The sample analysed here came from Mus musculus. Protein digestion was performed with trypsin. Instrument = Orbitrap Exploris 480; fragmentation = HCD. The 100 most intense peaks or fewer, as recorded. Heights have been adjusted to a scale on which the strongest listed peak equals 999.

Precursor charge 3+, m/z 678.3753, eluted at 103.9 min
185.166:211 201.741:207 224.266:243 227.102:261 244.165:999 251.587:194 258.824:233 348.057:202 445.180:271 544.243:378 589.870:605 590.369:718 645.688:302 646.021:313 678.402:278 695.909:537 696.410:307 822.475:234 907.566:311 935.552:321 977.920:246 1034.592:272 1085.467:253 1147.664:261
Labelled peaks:
- 244.165: y2
- 589.870: y10++
- 695.909: y12++
- 544.243: b5
- 590.369: y10++ isotope
- 696.410: y12++ isotope
Peptide matches: {"VPEM[Oxidation]AVPDVRLPEVQLPK": 0.60}